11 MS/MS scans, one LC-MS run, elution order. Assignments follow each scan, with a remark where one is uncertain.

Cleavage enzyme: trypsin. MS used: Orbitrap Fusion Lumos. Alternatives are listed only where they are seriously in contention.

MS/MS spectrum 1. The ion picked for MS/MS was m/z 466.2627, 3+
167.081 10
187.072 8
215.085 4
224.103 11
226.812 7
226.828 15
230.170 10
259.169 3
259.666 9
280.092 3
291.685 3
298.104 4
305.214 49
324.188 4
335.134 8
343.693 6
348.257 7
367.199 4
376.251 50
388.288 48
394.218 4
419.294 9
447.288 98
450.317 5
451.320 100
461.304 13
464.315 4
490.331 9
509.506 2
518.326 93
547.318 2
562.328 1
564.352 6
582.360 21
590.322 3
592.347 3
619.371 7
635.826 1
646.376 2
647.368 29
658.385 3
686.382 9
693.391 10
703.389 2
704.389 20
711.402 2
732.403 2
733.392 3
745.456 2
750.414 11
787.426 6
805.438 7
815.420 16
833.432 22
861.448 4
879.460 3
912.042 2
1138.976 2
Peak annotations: 451.320 = y1+ +K(tmtpro); 582.360 = y2+ +M; 291.685 = y2++; 693.391 = y3+ +E(-h2o); 750.414 = y4+ +G; 879.460 = y5+ +E; 376.251 = b1+ +(tmtpro)-A; 447.288 = b2+ +A; 518.326 = b3+ +A; 647.368 = b4+ +E; 704.389 = b5+ +G; 815.420 = b6+ +E(-h2o); 564.352 = y2-H2O+; 732.403 = y4-H2O+; 733.392 = y4-NH3+; 367.199 = y4-NH3++; 861.448 = y5-H2O+; 686.382 = b5-H2O+; 348.257 = a1+; 419.294 = a2+; 490.331 = a3+; 619.371 = a4+; 787.426 = a6+; 187.072 = EG internal; 280.092 = EGE(-h2o)-H2O internal; 298.104 = EGE(-h2o) internal; 305.214 = tag ion
Best candidate: (tmtpro)-AAAEGE(-h2o)MK(tmtpro) - medium

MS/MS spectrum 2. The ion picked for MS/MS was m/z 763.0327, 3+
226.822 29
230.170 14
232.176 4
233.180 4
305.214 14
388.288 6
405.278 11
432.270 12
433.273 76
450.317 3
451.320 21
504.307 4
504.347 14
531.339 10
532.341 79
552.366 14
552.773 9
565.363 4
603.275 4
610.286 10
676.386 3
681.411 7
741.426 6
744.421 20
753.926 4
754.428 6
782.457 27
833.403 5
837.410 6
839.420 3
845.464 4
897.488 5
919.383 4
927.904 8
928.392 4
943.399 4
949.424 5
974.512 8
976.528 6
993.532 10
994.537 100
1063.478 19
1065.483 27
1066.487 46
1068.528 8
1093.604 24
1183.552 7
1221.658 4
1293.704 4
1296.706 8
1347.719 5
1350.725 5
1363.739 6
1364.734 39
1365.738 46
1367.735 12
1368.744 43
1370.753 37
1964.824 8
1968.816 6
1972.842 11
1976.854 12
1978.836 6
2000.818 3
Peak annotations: no assignments
Best candidate: no reliable match

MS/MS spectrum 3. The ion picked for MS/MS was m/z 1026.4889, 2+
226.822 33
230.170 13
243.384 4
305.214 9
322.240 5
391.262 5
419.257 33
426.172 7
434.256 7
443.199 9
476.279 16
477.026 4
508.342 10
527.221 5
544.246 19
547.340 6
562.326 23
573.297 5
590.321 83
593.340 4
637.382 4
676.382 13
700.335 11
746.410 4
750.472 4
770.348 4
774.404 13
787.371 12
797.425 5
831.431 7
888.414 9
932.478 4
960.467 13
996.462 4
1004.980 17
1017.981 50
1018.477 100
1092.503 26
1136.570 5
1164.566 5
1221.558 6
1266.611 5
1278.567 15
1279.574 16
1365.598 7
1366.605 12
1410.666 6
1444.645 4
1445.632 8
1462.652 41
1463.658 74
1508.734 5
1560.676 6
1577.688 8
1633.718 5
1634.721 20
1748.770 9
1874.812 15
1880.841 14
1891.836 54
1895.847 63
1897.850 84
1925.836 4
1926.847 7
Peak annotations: 443.199 = y4+; 544.246 = y5+ +T; 700.335 = y7+ +GV; 787.371 = y8+ +S; 888.414 = y9+ +T; 1092.503 = y11+ +GF; 1221.558 = y12+ +E; 1278.567 = y13+ +G; 1365.598 = y14+ +S; 1462.652 = y15+ +P; 1633.718 = y17+ +GN; 419.257 = b1+ +(tmtpro)-N; 476.279 = b2+ +G; 590.321 = b3+ +N; 774.404 = b5+ +PS; 831.431 = b6+ +G; 960.467 = b7+ +E; 1164.566 = b9+ +GF; 1508.734 = b13+; 426.172 = y4-NH3+; 527.221 = y5-NH3+; 770.348 = y8-NH3+; 1444.645 = y15-H2O+; 1445.632 = y15-NH3+; 573.297 = b3-NH3+; 391.262 = a1+; 562.326 = a3+; 746.410 = a5+; 932.478 = a7+; 1136.570 = a9+; 1017.981 = parent-NH3++; 305.214 = tag ion; 1018.477 = parent-NH3++ iso1; 1279.574 = y13+ iso1
Best candidate: (tmtpro)-NGNPSGEGFTSGVTN(-nh3)NGR - very low; alternatively (tmtpro)-NGNPSGEGFTSGVTNN(-nh3)GR - very low
Too few site-determining ions to place the modification firmly.

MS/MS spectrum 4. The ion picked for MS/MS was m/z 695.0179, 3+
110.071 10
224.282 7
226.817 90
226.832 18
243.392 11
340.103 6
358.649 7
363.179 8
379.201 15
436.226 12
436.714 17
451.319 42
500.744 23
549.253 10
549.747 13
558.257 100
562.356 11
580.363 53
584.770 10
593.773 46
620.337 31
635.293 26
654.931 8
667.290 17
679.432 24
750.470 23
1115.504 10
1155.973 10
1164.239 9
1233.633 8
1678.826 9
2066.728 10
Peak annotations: 451.319 = y1+ +K(tmtpro); 580.363 = y2+ +E; 679.432 = y3+ +V; 750.470 = y4+ +A; 620.337 = b2+ +(tmtpro)-WE; 379.201 = b3++ +H; 436.714 = b4++ +N(deam); 500.744 = b5++ +Q; 1115.504 = b6+ +D; 558.257 = b6++; 593.773 = b7++ +A; 667.290 = b8++ +M(ox); 562.356 = y2-H2O+; 549.253 = b6-H2O++; 549.747 = b6-NH3++; 584.770 = b7-H2O++; 110.071 = Imm-H
Best candidate: (tmtpro)-WEHN(deam)QDAM(ox)AVEK(tmtpro) - fairly high; alternatively (tmtpro)-WEHNQ(deam)DAM(ox)AVEK(tmtpro) - very low
Too few site-determining ions to place the modification firmly.
Calculated monoisotopic mass: 2082.0337 Da
Explained intensity: 66%
Bond coverage: 10 of 11

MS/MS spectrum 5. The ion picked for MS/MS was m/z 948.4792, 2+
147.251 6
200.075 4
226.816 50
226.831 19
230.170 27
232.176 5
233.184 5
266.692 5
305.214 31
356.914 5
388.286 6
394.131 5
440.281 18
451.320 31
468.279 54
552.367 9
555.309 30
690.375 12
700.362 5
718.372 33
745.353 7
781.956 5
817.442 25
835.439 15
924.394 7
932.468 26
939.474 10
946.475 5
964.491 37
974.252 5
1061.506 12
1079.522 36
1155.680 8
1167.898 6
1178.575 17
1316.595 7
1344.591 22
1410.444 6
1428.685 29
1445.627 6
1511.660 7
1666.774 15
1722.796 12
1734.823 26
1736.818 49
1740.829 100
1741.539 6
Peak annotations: 451.320 = y1+ +K(tmtpro); 552.367 = y2+ +T; 835.439 = y5+ +N(-nh3)GE; 964.491 = y6+ +E; 1079.522 = y7+ +D; 1178.575 = y8+ +V; 1428.685 = y10+ +SY; 468.279 = b1+ +(tmtpro)-Y; 555.309 = b2+ +S; 718.372 = b3+ +Y; 817.442 = b4+ +V; 932.468 = b5+ +D; 1061.506 = b6+ +E; 1344.591 = b9+ +N(-nh3)GE; 1445.627 = b10+ +T; 946.475 = y6-H2O+; 700.362 = b3-H2O+; 440.281 = a1+; 690.375 = a3+; 1316.595 = a9+; 939.474 = parent-H2O++; 305.214 = tag ion
Best candidate: (tmtpro)-YSYVDEN(-nh3)GETK(tmtpro) - medium

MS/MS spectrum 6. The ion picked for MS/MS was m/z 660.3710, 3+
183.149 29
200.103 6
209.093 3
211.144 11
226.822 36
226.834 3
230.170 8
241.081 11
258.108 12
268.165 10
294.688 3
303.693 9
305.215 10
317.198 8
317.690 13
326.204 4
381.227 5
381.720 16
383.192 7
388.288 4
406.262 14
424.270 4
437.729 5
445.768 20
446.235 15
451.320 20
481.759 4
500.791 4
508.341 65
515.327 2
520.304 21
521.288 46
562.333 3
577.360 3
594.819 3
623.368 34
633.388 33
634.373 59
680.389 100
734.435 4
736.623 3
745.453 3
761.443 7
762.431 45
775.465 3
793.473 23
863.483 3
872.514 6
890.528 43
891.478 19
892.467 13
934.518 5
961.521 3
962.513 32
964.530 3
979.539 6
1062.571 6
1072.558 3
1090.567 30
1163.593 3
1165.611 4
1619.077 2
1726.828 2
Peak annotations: 451.320 = y1+ +K(tmtpro); 508.341 = y2+ +G; 623.368 = y3+ +N(deam); 680.389 = y4+ +G; 793.473 = y5+ +L; 890.528 = y6+ +P; 445.768 = y6++; 406.262 = b1+ +(tmtpro)-T; 520.304 = b2+ +N; 633.388 = b3+ +L; 761.443 = b4+ +Q; 961.521 = b6+ +EA; 1072.558 = b7-NH3+; 183.149 = PL-CO internal; 200.103 = AQ internal; 211.144 = PL internal; 258.108 = QE internal; 268.165 = PLG internal; 383.192 = PLGN(deam) internal; 305.215 = tag ion
Best candidate: (tmtpro)-TNLQEAQPLGN(deam)GK(tmtpro) - high
Calculated monoisotopic mass: 1978.0981 Da
Explained intensity: 50%
Bond coverage: 11 of 12

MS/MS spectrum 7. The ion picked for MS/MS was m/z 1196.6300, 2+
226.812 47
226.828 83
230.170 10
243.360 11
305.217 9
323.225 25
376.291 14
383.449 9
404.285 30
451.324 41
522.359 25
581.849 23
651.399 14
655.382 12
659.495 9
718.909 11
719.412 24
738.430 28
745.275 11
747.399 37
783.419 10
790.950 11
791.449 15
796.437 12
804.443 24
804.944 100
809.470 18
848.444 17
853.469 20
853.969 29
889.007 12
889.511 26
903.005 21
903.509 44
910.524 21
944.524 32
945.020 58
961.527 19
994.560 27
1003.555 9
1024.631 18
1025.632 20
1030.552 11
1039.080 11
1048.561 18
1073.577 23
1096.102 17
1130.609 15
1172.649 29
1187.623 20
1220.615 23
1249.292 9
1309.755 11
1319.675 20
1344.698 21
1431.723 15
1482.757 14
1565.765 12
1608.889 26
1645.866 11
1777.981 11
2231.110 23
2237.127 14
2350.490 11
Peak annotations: 451.324 = y1+ +K(tmtpro); 522.359 = y2+ +A; 651.399 = y3+ +E; 738.430 = y4+ +S; 809.470 = y5+ +A; 910.524 = y6+ +T; 1073.577 = y7+ +Y; 1172.649 = y8+ +V; 1344.698 = y10+ +GD; 1431.723 = y11+ +S; 1645.866 = y13+ +TL; 404.285 = b1+ +(tmtpro)-V; 747.399 = b4+ +NND; 848.444 = b5+ +T; 961.527 = b6+ +L; 1048.561 = b7+ +S; 1220.615 = b9+ +GD; 1319.675 = b10+ +V; 1482.757 = b11+ +Y; 791.449 = y5-H2O+; 1030.552 = b7-H2O+; 1565.765 = b12-H2O+; 376.291 = a1+; 1187.623 = parent-H2O++; 305.217 = tag ion
Best candidate: (tmtpro)-VNNDTLSGDVYTASEAK(tmtpro) - high
Calculated monoisotopic mass: 2391.2415 Da
Explained intensity: 36%
Bond coverage: 13 of 16

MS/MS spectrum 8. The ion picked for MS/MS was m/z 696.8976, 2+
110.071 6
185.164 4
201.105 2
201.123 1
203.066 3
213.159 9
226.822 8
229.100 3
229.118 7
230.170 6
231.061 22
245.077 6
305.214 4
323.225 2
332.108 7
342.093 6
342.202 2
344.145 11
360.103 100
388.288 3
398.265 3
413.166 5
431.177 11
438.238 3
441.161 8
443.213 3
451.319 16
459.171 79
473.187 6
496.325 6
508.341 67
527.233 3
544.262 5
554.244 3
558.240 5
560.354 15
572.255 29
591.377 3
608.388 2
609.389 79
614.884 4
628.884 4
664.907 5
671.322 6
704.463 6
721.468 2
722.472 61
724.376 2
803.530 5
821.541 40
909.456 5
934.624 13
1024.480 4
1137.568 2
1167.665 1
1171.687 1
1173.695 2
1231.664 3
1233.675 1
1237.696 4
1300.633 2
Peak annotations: 451.319 = y1+ +K(tmtpro); 508.341 = y2+ +G; 609.389 = y3+ +T; 722.472 = y4+ +L; 821.541 = y5+ +V; 934.624 = y6+ +I; 231.061 = b2+ +DD; 360.103 = b3+ +E; 459.171 = b4+ +V; 572.255 = b5+ +I; 671.322 = b6+ +V; 591.377 = y3-H2O+; 704.463 = y4-H2O+; 803.530 = y5-H2O+; 342.093 = b3-H2O+; 441.161 = b4-H2O+; 554.244 = b5-H2O+; 203.066 = a2+; 332.108 = a3+; 431.177 = a4+; 544.262 = a5+; 185.164 = VI-CO internal; 201.123 = EV-CO internal; 213.159 = VI internal; 229.118 = EV internal; 245.077 = DE internal; 342.202 = EVI internal; 344.145 = DEV internal; 305.214 = tag ion
Best candidate: DDEVIVLTGK(tmtpro) - high
Calculated monoisotopic mass: 1391.7833 Da
Explained intensity: 83%
Bond coverage: 8 of 9

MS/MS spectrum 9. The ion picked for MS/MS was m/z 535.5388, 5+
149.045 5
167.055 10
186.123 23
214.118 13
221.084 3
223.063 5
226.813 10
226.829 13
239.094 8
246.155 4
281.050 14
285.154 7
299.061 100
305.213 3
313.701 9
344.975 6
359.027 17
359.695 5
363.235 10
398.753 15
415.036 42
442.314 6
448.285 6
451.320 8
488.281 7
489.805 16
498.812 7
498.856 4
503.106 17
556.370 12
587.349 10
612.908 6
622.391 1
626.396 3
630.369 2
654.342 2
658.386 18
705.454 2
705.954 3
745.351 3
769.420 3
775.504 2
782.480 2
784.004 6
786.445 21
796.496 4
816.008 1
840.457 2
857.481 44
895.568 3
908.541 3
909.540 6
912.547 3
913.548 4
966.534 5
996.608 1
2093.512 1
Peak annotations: 451.320 = y1+ +K(tmtpro); 442.314 = y2++ +K(tmtpro); 498.856 = y3++ +L; 556.370 = y4++ +D; 612.908 = y5++ +L; 705.454 = y7++ +GQ; 626.396 = b3+ +(tmtpro)-HLA; 313.701 = b3++; 363.235 = b4++ +V; 796.496 = b5+ +A; 398.753 = b5++; 895.568 = b6+ +V; 448.285 = b6++; 996.608 = b7+ +T; 498.812 = b7++; 489.805 = b7-H2O++; 305.213 = tag ion; 705.954 = y7++ iso1
Best candidate: (tmtpro)-HLAVAVTPVAGQLDLK(tmtpro)K(tmtpro) with an M+1 precursor - high
Calculated monoisotopic mass: 2671.6570 Da
Explained intensity: 21%
Bond coverage: 11 of 16

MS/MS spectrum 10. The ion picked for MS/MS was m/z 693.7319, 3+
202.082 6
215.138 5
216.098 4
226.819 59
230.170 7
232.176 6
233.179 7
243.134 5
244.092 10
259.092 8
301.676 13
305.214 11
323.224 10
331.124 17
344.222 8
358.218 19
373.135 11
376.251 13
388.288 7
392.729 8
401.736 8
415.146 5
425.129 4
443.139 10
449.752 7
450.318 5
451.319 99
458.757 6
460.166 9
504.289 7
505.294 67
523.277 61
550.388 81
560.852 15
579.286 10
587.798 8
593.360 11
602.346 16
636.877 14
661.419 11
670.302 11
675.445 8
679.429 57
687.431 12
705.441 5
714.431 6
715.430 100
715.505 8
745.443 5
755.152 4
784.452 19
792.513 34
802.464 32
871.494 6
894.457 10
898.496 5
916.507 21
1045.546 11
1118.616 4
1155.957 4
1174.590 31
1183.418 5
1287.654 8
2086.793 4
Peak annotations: 451.319 = y1+ +K(tmtpro); 550.388 = y2+ +V; 679.429 = y3+ +E; 792.513 = y4+ +L; 376.251 = b1+ +(tmtpro)-A; 505.294 = b2+ +Q(deam); 602.346 = b3+ +P; 715.430 = b4+ +I; 802.464 = b5+ +S; 916.507 = b6+ +N; 1045.546 = b7+ +E; 1174.590 = b8+ +E; 661.419 = y3-H2O+; 784.452 = b5-H2O+; 898.496 = b6-H2O+; 687.431 = a4+; 202.082 = SN internal; 215.138 = EL-CO internal; 216.098 = NE-CO internal; 243.134 = EL internal; 244.092 = NE internal; 259.092 = EE internal; 331.124 = SNE internal; 373.135 = NEE internal; 460.166 = SNEE internal; 670.302 = PISNEE internal; 305.214 = tag ion
Best candidate: (tmtpro)-AQ(deam)PISNEELLEVK(tmtpro) - high
Calculated monoisotopic mass: 2078.1756 Da
Explained intensity: 64%
Bond coverage: 12 of 12
Species: Bdellovibrio bacteriovorus

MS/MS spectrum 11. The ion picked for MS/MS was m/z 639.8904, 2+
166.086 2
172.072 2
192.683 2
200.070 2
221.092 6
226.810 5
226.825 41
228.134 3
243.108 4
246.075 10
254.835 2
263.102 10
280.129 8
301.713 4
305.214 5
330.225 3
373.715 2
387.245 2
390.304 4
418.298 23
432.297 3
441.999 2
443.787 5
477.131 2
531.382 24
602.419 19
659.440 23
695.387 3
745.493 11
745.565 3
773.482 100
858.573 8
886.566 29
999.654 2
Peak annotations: 166.086 = y1+ +F; 280.129 = y2+ +N; 418.298 = b1+ +(tmtpro)-I; 531.382 = b2+ +I; 602.419 = b3+ +A; 659.440 = b4+ +G; 773.482 = b5+ +N; 886.566 = b6+ +I; 999.654 = b7+ +I; 263.102 = y2-NH3+; 390.304 = a1+; 745.493 = a5+; 858.573 = a6+; 172.072 = GN internal; 228.134 = NI internal; 243.108 = AGN internal; 305.214 = tag ion
Best candidate: (tmtpro)-IIAGNIINF - high
Calculated monoisotopic mass: 1277.7668 Da
Explained intensity: 75%
Bond coverage: 8 of 8